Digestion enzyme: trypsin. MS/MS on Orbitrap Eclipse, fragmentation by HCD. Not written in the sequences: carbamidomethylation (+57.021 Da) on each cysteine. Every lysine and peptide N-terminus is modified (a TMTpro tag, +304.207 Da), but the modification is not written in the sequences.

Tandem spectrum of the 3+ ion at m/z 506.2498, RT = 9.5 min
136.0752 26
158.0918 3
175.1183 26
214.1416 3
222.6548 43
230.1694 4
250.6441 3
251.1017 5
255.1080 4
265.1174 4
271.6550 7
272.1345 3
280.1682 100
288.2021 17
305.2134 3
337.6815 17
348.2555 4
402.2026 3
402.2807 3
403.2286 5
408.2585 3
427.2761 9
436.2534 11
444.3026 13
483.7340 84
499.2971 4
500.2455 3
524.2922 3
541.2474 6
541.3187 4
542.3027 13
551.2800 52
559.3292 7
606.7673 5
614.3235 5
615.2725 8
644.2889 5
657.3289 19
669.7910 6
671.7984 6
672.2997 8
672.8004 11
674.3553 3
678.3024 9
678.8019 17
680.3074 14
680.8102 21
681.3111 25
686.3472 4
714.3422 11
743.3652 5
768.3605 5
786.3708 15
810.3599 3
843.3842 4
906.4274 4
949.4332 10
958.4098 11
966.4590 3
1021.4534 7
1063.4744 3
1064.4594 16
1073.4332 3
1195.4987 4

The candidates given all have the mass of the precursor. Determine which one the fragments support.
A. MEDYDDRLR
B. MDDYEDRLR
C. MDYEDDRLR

MDYEDDRLR, labeled C. Tally of matched b and y ions: 14 for A, 14 for B and 19 for C.

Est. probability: 99%
Peak identities:
mz,ion
136.0752,immonium Y
158.0918,y1-NH3
175.1183,y1
214.1416,y3-NH3++
222.6548,y3++
271.6550,y4-NH3++
272.1345,int DR
280.1682,y4++
288.2021,y2
305.2134,cleaved tag
337.6815,y5++
402.2026,y6++
408.2585,a1
427.2761,y3-NH3
436.2534,b1
444.3026,y3
483.7340,y7++
500.2455,prec-H2O+++
541.2474,y8++
541.3187,y4-H2O
542.3027,y4-NH3
551.2800,b2
559.3292,y4
615.2725,b7++
657.3289,y5-NH3
674.3553,y5
686.3472,a3
714.3422,b3
786.3708,y6-NH3
843.3842,b4
949.4332,y7-NH3
958.4098,b5
966.4590,y7
1063.4744,y8-H2O
1064.4594,y8-NH3
1073.4332,b6